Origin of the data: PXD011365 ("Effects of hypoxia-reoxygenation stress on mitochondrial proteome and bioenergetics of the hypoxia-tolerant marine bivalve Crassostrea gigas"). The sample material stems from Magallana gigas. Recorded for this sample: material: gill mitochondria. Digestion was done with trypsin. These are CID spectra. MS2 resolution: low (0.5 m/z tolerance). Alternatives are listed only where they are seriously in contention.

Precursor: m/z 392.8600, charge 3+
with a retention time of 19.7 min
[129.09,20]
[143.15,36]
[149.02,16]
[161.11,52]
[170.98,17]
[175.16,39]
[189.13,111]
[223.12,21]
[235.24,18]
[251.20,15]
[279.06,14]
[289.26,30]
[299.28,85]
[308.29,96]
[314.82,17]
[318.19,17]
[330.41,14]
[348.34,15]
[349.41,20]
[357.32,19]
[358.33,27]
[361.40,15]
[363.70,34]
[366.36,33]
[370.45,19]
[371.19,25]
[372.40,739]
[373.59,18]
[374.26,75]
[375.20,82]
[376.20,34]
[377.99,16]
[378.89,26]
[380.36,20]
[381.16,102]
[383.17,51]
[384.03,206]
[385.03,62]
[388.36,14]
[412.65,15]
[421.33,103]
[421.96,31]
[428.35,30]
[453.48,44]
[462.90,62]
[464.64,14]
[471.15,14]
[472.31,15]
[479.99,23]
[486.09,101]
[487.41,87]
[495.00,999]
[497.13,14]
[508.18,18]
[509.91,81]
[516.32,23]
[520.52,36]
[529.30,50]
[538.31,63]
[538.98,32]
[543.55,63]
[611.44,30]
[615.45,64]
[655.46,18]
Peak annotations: y9^2+ 495.00; b2 189.13; y8^2+ 421.33; y9-H2O^2+ or y9-NH3^2+ 486.09; a3 308.29; b7^2+ 375.20; a2 161.11; y7^2+ 363.70; y4 428.35; y3 371.19; y1-H2O 129.09
Matches:
#1 TSFN[+0.9840]GLQGHSK, 95%
Modifications: deamidation on N4
Chemical formula: C50H77N15O18
Theoretical neutral mass: 1175.5571 Da
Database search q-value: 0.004